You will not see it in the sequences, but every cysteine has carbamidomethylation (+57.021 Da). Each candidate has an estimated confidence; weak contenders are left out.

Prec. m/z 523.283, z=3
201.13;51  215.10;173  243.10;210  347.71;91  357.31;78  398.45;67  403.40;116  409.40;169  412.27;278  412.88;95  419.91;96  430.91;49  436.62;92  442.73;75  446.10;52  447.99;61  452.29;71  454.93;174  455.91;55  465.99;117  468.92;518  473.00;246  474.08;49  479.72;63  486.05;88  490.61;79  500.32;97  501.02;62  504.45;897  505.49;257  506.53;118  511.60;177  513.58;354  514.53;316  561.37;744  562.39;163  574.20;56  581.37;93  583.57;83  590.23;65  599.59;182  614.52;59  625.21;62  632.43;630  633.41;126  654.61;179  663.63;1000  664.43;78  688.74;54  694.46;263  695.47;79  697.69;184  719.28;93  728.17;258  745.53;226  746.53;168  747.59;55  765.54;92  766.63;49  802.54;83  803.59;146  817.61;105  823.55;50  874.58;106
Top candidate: LEKSVHELAGTLDR
ID confidence: near certain
Close rivals: none close
Mods: none | Chemical formula: C67H114N20O23 | Calculated monoisotopic mass: 1566.8366 Da | Explained intensity: 56% | Bond coverage: 9 of 13 | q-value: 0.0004 | Species: Bacillus subtilis | Observed mass: 1566.827 Da
Assignments:
mz,ion
347.71,b6++
403.40,y3 or b7-H2O++
412.27,b7++
468.92,b8++
504.45,b9++ or y4
561.37,y5
562.39,y5 isotope
583.57,b11++
599.59,y11++
632.43,y6
633.41,y6 isotope
654.61,y12-H2O++
663.63,y12++
694.46,b6
695.47,b6 isotope
697.69,b13++
728.17,y13++
745.53,y7
823.55,b7
874.58,y8

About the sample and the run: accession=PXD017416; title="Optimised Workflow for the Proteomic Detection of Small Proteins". Biological source: Bacillus subtilis subsp. subtilis str. 168. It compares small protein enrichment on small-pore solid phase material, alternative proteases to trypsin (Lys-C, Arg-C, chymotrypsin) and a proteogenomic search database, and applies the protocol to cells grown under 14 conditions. Recorded for this sample: strain: 168 trp+; material: cells (intracellular proteins); extract: Arg-C digest; method: LTQ Orbitrap Elite, CID. The digest was prepared with trypsin. The method of fragmentation was CID. Fragment tolerance: 0.5 m/z.